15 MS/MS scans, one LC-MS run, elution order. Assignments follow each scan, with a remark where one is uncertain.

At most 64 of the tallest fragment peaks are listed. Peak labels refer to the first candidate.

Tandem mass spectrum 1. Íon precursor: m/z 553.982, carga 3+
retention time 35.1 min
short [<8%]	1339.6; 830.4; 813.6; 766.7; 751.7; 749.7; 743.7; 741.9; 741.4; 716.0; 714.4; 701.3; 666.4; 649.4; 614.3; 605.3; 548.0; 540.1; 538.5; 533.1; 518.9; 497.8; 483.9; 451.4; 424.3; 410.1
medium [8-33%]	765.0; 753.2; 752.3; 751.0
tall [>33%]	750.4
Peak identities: 538.5 y2, 548.0 precursor-H2O+++, 424.3 b4++, 813.6 y4, 451.4 y1, 830.4 b4-NH3
Candidates, best first:
#1 [TMTpro]-REQEFQSK[TMTpro] - fairly confident
Backbone bonds with an ion: 3 of 7
Protein: V-type proton ATPase subunit G 2 (Atp6v1g2, Q9WTT4)
Protein positions: 51-58
Measured neutral mass: 1658.924 Da

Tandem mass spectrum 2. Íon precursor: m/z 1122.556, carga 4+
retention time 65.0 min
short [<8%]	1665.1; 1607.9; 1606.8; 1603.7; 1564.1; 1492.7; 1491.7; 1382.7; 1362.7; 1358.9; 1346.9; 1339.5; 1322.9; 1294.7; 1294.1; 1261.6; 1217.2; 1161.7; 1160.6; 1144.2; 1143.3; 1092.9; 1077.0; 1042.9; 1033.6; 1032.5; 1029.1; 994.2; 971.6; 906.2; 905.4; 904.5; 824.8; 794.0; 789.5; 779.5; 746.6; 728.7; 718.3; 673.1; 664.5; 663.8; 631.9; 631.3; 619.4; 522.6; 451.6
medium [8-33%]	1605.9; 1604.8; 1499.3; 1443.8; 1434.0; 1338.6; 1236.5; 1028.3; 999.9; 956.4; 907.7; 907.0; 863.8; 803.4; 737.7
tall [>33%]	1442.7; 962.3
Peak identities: 1442.7 y21++, 962.3 y21+++, 999.9 b16-H2O++ or y22+++, 863.8 y10++, 1236.5 y17++, 1434.0 y21-NH3++, 1604.8 b12, 1605.9 b12 isotope, 1028.3 y13++ or b17-H2O++, 907.0 y11++, 1491.7 b11, 789.5 b5, 1032.5 b7, 1492.7 b11 isotope, 718.3 b4, 1033.6 b7 isotope, 1160.6 b8, 1261.6 b9, 522.6 y2, 904.5 b6, 619.4 b3, 1362.7 b10, 1217.2 b20++, 779.5 y8++
Candidates, best first:
#1 [TMTpro]-QADVADQQTTELPAEN[Deamidated]GETENQSPASEEEK[TMTpro]EAK[TMTpro] - leaning
#2 [TMTpro]-QADVADQQTTELPAENGETEN[Deamidated]QSPASEEEK[TMTpro]EAK[TMTpro] - doubtful
Measured neutral mass: 4486.195 Da

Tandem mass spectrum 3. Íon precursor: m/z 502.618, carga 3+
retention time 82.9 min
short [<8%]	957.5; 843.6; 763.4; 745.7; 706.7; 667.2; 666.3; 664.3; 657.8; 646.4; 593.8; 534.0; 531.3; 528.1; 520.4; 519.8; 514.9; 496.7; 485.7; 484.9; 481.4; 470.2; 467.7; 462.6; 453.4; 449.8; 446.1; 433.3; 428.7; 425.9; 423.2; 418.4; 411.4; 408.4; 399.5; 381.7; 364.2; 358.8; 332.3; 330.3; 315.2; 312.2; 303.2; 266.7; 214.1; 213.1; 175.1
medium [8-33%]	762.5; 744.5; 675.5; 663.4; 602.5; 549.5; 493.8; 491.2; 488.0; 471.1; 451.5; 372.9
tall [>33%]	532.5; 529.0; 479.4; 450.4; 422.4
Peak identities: 529.0 b7++, 450.4 y3, 422.4 b5++, 479.4 b6++, 532.5 b2, 663.4 y5, 372.9 b4++ or y6-H2O++, 744.5 b4, 488.0 y8++, 549.5 y4, 451.5 y3 isotope, 762.5 y6, 602.5 b8++, 664.3 y5 isotope, 745.7 b4 isotope, 303.2 y2, 843.6 b5, 381.7 y6++, 175.1 y1, 332.3 y5++, 646.4 y5-NH3, 418.4 b1, 763.4 y6 isotope
Candidates, best first:
#1 [TMTpro]-LNPDVNVFQR - confident
Backbone bonds with an ion: 8 of 9
Protein: V-type proton ATPase 116 kDa subunit a 1 (Atp6v0a1, Q9Z1G4)
Protein positions: 40-49
Measured neutral mass: 1504.832 Da

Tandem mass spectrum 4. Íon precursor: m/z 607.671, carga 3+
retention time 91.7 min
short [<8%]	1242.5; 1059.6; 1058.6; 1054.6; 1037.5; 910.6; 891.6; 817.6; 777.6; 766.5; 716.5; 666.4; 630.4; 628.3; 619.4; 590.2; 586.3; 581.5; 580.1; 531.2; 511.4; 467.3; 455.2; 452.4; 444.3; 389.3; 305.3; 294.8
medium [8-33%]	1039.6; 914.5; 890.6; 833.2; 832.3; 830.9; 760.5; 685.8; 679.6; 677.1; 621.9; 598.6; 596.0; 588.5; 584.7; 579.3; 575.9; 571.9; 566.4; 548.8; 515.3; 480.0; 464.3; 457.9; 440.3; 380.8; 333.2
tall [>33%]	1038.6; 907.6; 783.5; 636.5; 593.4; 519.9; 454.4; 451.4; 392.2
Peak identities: 454.4 b5++, 451.4 y1, 519.9 b6++, 593.4 b7++, 636.5 y3, 1038.6 b6, 783.5 y4, 392.2 y4++, 907.6 b5, 685.8 b9++, 515.3 b2-NH3, 579.3 y2, 457.9 y5++, 760.5 b4, 914.5 y5, 588.5 y7++, 380.8 b4++, 621.9 b8++, 677.1 b9-H2O++, 1039.6 b6 isotope, 619.4 y3-NH3, 531.2 y6++, 452.4 y1 isotope, 628.3 b3-H2O, 766.5 y4-NH3, 1242.5 b8
Candidates, best first:
#1 [TMTpro]-LNNNFMFGQK[TMTpro] - confident
Backbone bonds with an ion: 7 of 9
Protein: Heterogeneous nuclear ribonucleoprotein L (Hnrnpl, Q8R081)
Protein positions: 436-445
Measured neutral mass: 1819.991 Da

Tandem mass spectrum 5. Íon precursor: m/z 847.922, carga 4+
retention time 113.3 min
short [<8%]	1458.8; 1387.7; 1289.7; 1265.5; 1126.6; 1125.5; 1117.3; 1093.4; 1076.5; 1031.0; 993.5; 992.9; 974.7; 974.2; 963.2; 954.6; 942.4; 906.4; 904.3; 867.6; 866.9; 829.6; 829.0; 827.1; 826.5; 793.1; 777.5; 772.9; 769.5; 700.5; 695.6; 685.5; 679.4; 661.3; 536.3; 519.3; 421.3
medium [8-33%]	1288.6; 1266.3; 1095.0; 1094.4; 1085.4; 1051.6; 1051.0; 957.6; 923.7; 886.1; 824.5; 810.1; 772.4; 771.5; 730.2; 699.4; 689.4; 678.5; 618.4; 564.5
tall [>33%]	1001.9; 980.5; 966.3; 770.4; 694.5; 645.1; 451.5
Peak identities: 645.1 b9++, 1001.9 y15++, 770.4 b4, 966.3 y14++, 451.5 y1, 694.5 b10++, 980.5 b16++ or b24+++, 886.1 y13++, 1051.0 y16++, 771.5 b4 isotope, 564.5 y2, 678.5 y3, 699.4 b3, 1094.4 b18++, 824.5 y4-NH3, 923.7 b15++, 1288.6 b9, 810.1 b12++, 829.0 y11++, 1289.7 b9 isotope, 1387.7 b10, 993.5 b7-H2O, 1458.8 b11, 1125.5 b8, 700.5 b3 isotope, 867.6 b5, 866.9 b14++, 536.3 b2, 1126.6 b8 isotope, 679.4 y3 isotope, 421.3 y4++
Candidates, best first:
#1 [TMTpro]-C[Carbamidomethyl]AYAPSGNYVAC[Carbamidomethyl]GGLDNIC[Carbamidomethyl]SIYNLK[TMTpro] - confident
Backbone bonds with an ion: 16 of 24
Measured neutral mass: 3387.659 Da

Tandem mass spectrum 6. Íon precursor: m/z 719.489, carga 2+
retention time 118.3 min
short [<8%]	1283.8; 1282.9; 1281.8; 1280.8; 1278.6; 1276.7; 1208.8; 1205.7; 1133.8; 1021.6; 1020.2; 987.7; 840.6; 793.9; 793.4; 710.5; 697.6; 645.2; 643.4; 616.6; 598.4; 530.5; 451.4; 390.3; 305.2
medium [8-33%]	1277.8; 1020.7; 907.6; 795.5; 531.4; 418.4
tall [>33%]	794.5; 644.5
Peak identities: 794.5 y4, 644.5 b3, 531.4 b2, 1020.7 y6, 418.4 b1, 907.6 y5, 795.5 y4 isotope, 598.4 y2, 451.4 y1, 616.6 a3, 390.3 a1, 840.6 b5, 987.7 b6, 1021.6 y6 isotope, 697.6 y3
Candidates, best first:
#1 [TMTpro]-ILIPVFK[TMTpro] - confident
Backbone bonds with an ion: 6 of 6
Protein: ATP-citrate synthase (Acly, Q91V92)
Protein positions: 538-544
Measured neutral mass: 1436.963 Da

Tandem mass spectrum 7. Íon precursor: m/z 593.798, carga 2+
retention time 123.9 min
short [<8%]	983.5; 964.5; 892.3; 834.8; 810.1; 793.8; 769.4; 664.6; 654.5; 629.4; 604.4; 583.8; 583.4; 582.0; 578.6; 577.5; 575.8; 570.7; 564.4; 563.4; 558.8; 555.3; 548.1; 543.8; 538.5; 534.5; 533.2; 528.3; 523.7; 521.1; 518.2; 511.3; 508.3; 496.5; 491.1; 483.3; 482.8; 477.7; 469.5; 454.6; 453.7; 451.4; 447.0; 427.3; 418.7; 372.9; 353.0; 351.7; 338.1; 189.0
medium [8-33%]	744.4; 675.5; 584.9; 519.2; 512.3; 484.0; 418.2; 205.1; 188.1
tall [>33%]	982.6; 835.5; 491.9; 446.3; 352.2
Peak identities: 982.6 b6, 835.5 b5, 352.2 y2, 205.1 y1, 512.3 y3, 418.2 b1, 675.5 b4, 188.1 y1-NH3, 584.9 precursor-H2O++, 983.5 b6 isotope, 583.4 y4, 604.4 b3, 769.4 y6, 654.5 y5
Candidates, best first:
#1 [TMTpro]-LDAAC[Carbamidomethyl]FW - confident
Backbone bonds with an ion: 6 of 6
Protein: Secretagogin (Scgn, Q91WD9)
Protein positions: 12-18
Measured neutral mass: 1185.581 Da

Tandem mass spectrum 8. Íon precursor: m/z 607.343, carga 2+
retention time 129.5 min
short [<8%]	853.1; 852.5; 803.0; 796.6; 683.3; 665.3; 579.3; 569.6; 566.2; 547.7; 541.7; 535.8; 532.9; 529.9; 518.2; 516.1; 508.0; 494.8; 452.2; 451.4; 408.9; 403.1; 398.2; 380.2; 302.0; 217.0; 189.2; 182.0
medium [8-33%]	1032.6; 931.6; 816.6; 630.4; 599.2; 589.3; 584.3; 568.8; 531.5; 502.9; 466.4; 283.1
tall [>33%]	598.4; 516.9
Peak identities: 598.4 precursor-H2O++, 630.4 b3, 931.6 b5, 816.6 b4, 584.3 y4, 283.1 y2, 1032.6 b6, 531.5 b2, 566.2 y4-H2O, 398.2 y3, 683.3 y5, 380.2 y3-H2O, 182.0 y1, 665.3 y5-H2O
Candidates, best first:
#1 [TMTpro]-LIVWDTY - confident
Backbone bonds with an ion: 5 of 6
Protein: Guanine nucleotide-binding protein G(I)/G(S)/G(T) subunit beta-3 (Gnb3, Q61011)
Protein positions: 79-85
Measured neutral mass: 1212.671 Da

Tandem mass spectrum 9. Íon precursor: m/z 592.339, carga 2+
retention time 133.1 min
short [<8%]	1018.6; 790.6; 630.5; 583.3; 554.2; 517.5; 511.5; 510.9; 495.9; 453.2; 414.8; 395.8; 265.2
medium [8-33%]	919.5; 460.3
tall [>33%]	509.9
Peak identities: 919.5 b5, 630.5 b3, 1018.6 b6, 790.6 b4, 265.2 y2
Candidates, best first:
#1 [TMTpro]-LVLC[Carbamidomethyl]EVF - fairly confident
Backbone bonds with an ion: 4 of 6
Measured neutral mass: 1182.663 Da

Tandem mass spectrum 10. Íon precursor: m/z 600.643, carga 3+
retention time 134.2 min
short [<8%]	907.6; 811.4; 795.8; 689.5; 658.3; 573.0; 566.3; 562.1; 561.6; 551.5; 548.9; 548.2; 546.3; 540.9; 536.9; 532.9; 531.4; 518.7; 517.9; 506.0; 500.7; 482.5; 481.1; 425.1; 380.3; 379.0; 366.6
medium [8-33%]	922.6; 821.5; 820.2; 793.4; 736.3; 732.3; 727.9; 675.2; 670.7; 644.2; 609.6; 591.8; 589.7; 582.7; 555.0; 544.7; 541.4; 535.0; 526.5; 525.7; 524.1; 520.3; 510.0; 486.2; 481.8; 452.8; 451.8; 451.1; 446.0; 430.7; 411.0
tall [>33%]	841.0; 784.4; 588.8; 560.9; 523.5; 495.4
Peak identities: 841.0 b13++, 784.4 b12++, 495.4 b7++, 520.3 b3, 670.7 b10++, 727.9 b11++, 524.1 b8++, 736.3 y6-H2O, 732.3 b5, 811.4 y7
Candidates, best first:
#1 [TMTpro]-AGSPDQEGFFNLLT - tentative
Measured neutral mass: 1798.907 Da

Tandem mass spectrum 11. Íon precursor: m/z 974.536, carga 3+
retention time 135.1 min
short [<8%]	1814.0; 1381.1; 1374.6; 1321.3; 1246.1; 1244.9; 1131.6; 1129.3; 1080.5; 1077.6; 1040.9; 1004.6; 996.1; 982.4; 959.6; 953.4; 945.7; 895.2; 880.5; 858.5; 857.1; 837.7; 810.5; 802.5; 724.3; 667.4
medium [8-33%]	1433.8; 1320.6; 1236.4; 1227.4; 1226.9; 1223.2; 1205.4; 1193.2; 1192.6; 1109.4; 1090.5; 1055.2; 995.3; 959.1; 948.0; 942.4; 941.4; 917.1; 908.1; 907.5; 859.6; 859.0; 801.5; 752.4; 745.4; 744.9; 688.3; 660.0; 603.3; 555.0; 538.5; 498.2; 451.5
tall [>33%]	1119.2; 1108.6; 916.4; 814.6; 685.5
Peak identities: 1119.2 b18++, 916.4 b15++, 1108.6 b8, 685.5 y3, 814.6 y4, 907.5 y13++, 744.9 b12++, 1320.6 y8, 1236.4 b20++, 1090.5 y6, 688.3 b11++, 859.0 y12++ or b14++, 538.5 y2, 498.2 b3-H2O or b7++, 1192.6 b19++, 752.4 b5, 555.0 b8++, 1433.8 y9, 660.0 b10++, 603.3 b9++ or y7++, 1223.2 y19-H2O++, 451.5 y1, 801.5 b13++, 1205.4 y7 or b9, 1227.4 b20-H2O++, 995.3 b7, 667.4 y3-H2O, 880.5 b6, 959.6 y5-H2O
Candidates, best first:
#1 [TMTpro]-PGGVHQDLPLGLLDDIYEFSK[TMTpro] - confident
Backbone bonds with an ion: 13 of 20
Protein: NADH dehydrogenase [ubiquinone] iron-sulfur protein 2, mitochondrial (Ndufs2, Q91WD5)
Protein positions: 229-249
Measured neutral mass: 2920.586 Da

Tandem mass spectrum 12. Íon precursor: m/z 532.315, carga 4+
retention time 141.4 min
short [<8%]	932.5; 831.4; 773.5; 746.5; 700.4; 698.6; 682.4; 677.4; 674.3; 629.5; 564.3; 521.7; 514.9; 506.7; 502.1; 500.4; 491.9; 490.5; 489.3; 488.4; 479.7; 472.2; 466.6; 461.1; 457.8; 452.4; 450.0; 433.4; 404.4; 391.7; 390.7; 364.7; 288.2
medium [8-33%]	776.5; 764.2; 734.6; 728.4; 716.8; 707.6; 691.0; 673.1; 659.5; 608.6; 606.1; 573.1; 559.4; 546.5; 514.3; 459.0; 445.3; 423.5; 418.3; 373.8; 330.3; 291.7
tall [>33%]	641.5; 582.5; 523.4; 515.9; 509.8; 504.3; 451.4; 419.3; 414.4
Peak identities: 582.5 y2, 641.5 y9++, 451.4 y1, 764.2 b13-H2O++, 459.0 b7++, 423.5 b6++, 707.6 b12-H2O++, 716.8 b12++, 291.7 y2++, 608.6 b10++, 573.1 b9++, 606.1 y8++, 659.5 b4, 728.4 b5-H2O, 691.0 y10++, 734.6 y11++, 546.5 b3, 673.1 b11++, 746.5 b5, 433.4 y1-H2O, 452.4 y1 isotope
Candidates, best first:
#1 [TMTpro]-AIGLSVADLAESIMK[TMTpro] - confident
Backbone bonds with an ion: 11 of 14
Protein: L-lactate dehydrogenase A chain (Ldha, P06151)
Protein positions: 251-265
Measured neutral mass: 2125.231 Da

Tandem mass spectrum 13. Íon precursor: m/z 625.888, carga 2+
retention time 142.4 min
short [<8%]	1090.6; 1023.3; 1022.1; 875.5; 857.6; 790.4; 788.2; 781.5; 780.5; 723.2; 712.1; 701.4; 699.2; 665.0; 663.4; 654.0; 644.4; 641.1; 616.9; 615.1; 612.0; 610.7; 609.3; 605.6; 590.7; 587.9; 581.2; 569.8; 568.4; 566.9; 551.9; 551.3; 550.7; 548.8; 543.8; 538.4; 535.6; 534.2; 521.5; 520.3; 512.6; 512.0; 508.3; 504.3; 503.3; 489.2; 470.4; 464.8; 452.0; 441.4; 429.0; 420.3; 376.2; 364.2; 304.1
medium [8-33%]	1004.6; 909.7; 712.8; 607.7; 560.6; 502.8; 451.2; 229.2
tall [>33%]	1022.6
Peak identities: 1022.6 b7, 229.2 y2, 607.7 y6, 1004.6 b7-H2O, 857.6 b6-H2O, 701.4 b4, 875.5 b6, 644.4 b3, 503.3 a2, 376.2 y3
Candidates, best first:
#1 [TMTpro]-ILIGSSFPL - confident
Backbone bonds with an ion: 4 of 8
Protein: Protein-arginine deiminase type-2 (Padi2, Q08642)
Protein positions: 437-445
Measured neutral mass: 1249.761 Da

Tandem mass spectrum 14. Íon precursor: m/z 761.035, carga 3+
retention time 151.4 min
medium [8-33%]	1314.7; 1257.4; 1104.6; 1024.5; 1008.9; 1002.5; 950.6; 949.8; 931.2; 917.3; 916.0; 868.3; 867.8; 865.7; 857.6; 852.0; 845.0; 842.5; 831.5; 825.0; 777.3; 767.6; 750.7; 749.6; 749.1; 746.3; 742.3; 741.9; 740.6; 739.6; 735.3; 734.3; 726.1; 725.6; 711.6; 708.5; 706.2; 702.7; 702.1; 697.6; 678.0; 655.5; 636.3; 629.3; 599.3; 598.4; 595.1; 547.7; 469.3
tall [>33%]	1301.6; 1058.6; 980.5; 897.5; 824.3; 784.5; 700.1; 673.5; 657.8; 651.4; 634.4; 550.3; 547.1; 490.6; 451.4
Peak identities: 824.3 b11++, 634.4 y6, 657.8 b9++, 1058.6 b16++, 897.5 b5, 547.1 y5, 1257.4 b8, 734.3 b4, 1314.7 b9, 867.8 b12++, 1008.9 b15++, 629.3 b8++ or b3-H2O, 741.9 b10-H2O++, 1024.5 y9
Candidates, best first:
#1 [TMTpro]-LNDSYSC[Carbamidomethyl]LGWFSPGQVF - fairly confident
Backbone bonds with an ion: 8 of 16
Measured neutral mass: 2280.083 Da

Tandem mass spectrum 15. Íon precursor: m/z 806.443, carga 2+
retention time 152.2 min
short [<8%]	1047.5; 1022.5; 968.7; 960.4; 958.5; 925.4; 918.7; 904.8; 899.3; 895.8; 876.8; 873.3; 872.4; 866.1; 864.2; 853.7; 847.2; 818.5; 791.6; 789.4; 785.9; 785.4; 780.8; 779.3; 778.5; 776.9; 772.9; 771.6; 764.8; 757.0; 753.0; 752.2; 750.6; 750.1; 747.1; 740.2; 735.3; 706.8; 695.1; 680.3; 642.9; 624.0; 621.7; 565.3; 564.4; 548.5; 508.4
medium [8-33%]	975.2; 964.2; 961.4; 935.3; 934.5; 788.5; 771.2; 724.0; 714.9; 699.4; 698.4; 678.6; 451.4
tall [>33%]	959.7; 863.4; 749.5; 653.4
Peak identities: 959.7 b6, 653.4 y5, 749.5 b4, 863.4 y7, 678.6 b3, 934.5 y8, 935.3 y8 isotope, 1047.5 y9
Candidates, best first:
#1 [TMTpro]-LFLAPLPC[Carbamidomethyl]TEF - tentative
Measured neutral mass: 1610.871 Da

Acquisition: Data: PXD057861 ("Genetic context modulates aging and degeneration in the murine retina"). The sample was obtained from Mus musculus. Recorded for this sample: material: retina; mixed conditions: nine mouse strains at 4, 12 and 18 months, both sexes, plus pooled carrier channel. The proteins had been digested by trypsin. Data were collected with CID fragmentation on Orbitrap Eclipse. Fragments were measured at unit resolution, so match them within 0.5 m/z.